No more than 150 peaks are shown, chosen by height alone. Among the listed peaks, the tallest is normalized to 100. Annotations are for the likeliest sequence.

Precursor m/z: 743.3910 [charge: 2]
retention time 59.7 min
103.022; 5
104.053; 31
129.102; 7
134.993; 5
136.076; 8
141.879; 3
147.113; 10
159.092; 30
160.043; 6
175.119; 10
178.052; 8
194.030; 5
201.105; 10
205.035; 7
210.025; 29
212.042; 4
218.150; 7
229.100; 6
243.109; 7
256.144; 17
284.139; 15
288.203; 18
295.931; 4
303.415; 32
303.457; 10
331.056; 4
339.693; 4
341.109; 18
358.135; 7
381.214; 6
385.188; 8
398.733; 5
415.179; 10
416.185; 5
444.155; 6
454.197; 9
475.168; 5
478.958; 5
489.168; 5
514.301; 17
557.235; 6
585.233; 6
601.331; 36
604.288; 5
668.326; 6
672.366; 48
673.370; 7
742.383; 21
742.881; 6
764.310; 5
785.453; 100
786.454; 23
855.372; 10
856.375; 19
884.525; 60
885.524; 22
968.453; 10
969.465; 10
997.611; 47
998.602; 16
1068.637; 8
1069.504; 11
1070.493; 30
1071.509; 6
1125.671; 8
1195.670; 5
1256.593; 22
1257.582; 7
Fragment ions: y1 175.119 | y2 288.203 | y4 514.301 | y5 601.331 | y6 672.366 | y7 785.453 | y8 884.525 | y9 997.611 | y10 1068.637 | y11 1125.671 | b5 489.168 | b6-NH3 585.233 | internal-NGA 243.109 | internal-DNGA 358.135 | immonium M 104.053 | y6 iso1 673.370 | y7 iso1 786.454 | y8 iso1 885.524
Hits:
* MDNGALVLASPEIR, confident
Formula: C63H108N18O21S
Calculated mass: 1484.7657 Da
Error: +1.2 ppm
Matched intensity: 48%
Bond coverage: 10 of 13
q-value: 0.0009
Neutral mass: 1484.767 Da
Order taken from the database: M1-N3, P11-E12
Likely co-fragmented peptide: MPWTITEEDYAK, 2+, precursor 742.34. Ions: y1 147.113 | y2 218.150 | b2 229.100 | y3 381.214 | b3 415.179 | y7 855.372 | y8 968.453 | y9 1069.504

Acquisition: Source organism: Drosophila virilis. The sample: treatment: FLAG-only control pull-down; extract: anti-FLAG affinity purification, on-bead tryptic digest. The digest was prepared with trypsin. Measured on Q Exactive HF (HCD).